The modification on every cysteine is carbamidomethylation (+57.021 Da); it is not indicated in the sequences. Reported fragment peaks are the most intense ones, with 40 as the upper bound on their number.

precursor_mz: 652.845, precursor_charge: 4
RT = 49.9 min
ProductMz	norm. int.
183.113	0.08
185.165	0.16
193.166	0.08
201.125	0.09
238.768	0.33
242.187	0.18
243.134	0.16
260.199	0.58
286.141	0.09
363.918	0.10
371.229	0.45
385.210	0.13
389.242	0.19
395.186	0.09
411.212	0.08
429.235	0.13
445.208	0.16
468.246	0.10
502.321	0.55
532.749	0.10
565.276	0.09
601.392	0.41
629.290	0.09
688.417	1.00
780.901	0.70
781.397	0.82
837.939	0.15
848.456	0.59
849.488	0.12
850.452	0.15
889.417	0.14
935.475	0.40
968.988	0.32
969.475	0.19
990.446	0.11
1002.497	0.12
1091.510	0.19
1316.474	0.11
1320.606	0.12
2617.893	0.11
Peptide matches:
#1 IKEVTTPYVRDEELSCSVLELK (50%)
#2 IKDLTTPYVRDEELSCSVLELK (50%)
More than one sequence is compatible with the scan.
Ions assigned for the leading candidate:
int. VT-H2O: 183.11
int. VT: 201.13
b2: 242.19
int. EL: 243.13
y2: 260.20
b3: 371.23
y3: 389.24
int. SVLE: 429.24
y8++: 468.25
y4: 502.32
y5: 601.39
y6: 688.42
b13++: 780.90
b13++ isotope: 781.40
y7: 848.46
y8: 935.48
y16++: 968.99

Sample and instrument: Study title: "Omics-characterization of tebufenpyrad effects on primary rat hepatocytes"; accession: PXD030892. Sample: Rattus norvegicus. The study examines how the pesticide and mitochondrial complex I inhibitor tebufenpyrad affects liver cells using proteomics. Primary rat hepatocytes were exposed for 24 hours to tebufenpyrad or a DMSO solvent control in triplicate, and both cell lysates and culture media (secretome) were analysed. Conditions of this sample: treatment: vehicle (DMSO); dose: 0 µM (1% DMSO); time: 24 h. Proteolytic enzyme: trypsin. MS instrument: Q Exactive.